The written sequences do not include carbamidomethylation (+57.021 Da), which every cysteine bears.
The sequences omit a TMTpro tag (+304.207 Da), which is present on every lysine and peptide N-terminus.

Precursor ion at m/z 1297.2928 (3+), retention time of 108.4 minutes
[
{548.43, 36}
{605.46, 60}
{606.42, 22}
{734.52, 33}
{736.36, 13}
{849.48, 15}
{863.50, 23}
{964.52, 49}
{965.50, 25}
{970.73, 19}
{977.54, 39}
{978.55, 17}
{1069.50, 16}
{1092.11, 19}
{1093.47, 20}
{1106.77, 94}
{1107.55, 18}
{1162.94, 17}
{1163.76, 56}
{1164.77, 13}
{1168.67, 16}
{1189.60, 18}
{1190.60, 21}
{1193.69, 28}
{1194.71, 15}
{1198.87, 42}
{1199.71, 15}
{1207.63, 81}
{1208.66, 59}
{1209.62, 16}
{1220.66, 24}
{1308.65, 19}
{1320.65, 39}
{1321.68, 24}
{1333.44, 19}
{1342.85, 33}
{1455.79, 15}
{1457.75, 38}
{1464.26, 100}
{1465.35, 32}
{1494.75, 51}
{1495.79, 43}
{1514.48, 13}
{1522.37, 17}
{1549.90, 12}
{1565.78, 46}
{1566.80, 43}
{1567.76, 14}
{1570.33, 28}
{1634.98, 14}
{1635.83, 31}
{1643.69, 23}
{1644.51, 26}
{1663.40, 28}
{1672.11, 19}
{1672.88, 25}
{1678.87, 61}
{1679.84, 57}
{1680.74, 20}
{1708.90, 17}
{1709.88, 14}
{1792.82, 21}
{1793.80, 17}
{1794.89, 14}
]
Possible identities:
- ATDGSLQSEDWALNM(+15.99)EICDIINETEEGPK, probability 99%
Modifications: oxidation on M15 | Formula: C152[13C]14H263N37[15N]4O61S2 | Calculated monoisotopic mass: 3888.8531 Da | Error: +0.9 ppm | Bonds covered: 19 of 28 | Protein's organism: Homo sapiens | Neutral mass: 3888.857 Da | Order taken from the database: A1-S5, S8-E9, E16-I17, C18-I20, P28-K29
Peak assignments: 548.43 [y2], 605.46 [y3], 606.42 [y3 isotope], 734.52 [y4], 736.36 [b5], 849.48 [b6], 863.50 [y5], 964.52 [y6], 965.50 [y6 isotope], 970.73 [b15++], 977.54 [b7], 978.55 [b7 isotope], 1093.47 [y7], 1106.77 [y16++], 1189.60 [y8-H2O or y18-H2O++], 1190.60 [y8-NH3], 1193.69 [b9], 1194.71 [b9 isotope], 1198.87 [y18++], 1207.63 [y8], 1208.66 [y8 isotope], 1308.65 [b10], 1320.65 [y9], 1321.68 [y9 isotope], 1494.75 [b11], 1495.79 [b11 isotope], 1514.48 [b24++], 1565.78 [b12], 1566.80 [b12 isotope], 1643.69 [b26++], 1672.11 [b27++], 1678.87 [b13], 1679.84 [b13 isotope], 1708.90 [y12], 1709.88 [y12 isotope], 1792.82 [b14], 1793.80 [b14 isotope]

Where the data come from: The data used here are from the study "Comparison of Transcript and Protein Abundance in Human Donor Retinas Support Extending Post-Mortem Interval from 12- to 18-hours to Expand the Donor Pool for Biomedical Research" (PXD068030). Sampled organism(s): Homo sapiens. Sample conditions: material: retina (macular punch inferior to fovea); mixed in multiplex: post-mortem interval 12 h and 18 h, 7 donors; fraction: high pH fraction 20% acetonitrile. The protease used was trypsin. Note that the data were acquired on Orbitrap Eclipse with CID fragmentation. MS2 resolution: low (0.5 m/z tolerance).